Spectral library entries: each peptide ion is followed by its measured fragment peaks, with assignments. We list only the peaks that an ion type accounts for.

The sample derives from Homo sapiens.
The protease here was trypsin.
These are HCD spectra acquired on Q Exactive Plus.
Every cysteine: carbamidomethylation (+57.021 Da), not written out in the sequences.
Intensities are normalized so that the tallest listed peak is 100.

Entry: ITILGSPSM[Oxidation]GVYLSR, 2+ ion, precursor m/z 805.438
[1282.650, 20.47%] = y12 / [1218.651, 24.31%] = y12-CH4SO / [1169.558, 64.31%] = y11 / [1151.552, 15.67%] = y11-H2O / [1112.541, 21.58%] = y10 / [1105.566, 93.44%] = y11-CH4SO /
[1048.546, 28.10%] = y10-CH4SO / [1025.504, 53.54%] = y9 / [961.511, 71.08%] = y9-CH4SO / [928.447, 13.23%] = y8 / [538.298, 23.59%] = y4 / [513.258, 34.79%] = y9(2+) /
[328.223, 25.36%] = b3 / [310.212, 100.00%] = b3-H2O / [258.144, 30.36%] = LGS internal / [240.133, 14.33%] = LGS-H2O internal / [215.139, 62.10%] = b2 / [197.129, 56.10%] = b2-H2O /
[187.144, 39.28%] = a2 / [175.119, 66.41%] = y1 / [136.076, 61.90%] = Y immonium
P(correct): 99%